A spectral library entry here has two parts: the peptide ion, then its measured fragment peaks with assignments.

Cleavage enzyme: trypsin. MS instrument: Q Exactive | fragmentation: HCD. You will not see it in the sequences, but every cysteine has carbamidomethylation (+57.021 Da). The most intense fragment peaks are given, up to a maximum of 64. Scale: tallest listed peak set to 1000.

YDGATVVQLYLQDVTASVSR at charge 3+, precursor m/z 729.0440
136.075	1000 = Y immonium
620.333	819 = y6
834.426	685 = y8
962.494	439 = y9
719.403	426 = y7
519.288	319 = y5
448.252	300 = y4
963.484	253
1075.581	238 = y10
175.119	202 = y1
228.133	177 = int(VQ)
1238.630	174 = y11
336.119	164 = b3
244.092	156 = int(QD)
589.259	155 = b6-H2O
120.081	149
472.746	145 = y9-H2O²⁺
249.158	140
947.470	137 = b9
691.348	133
242.149	133 = int(QL)
327.127	128
918.535	120
945.463	118 = y9-NH3
375.221	117
279.099	116 = b2
426.196	113
1076.567	110
110.072	108
173.127	106
805.447	102
357.175	100 = int(LQD)
262.152	95 = y2
405.211	93 = int(QLY)
128.150	93
187.107	92 = int(SV)
167.417	83
Est. probability: 0.99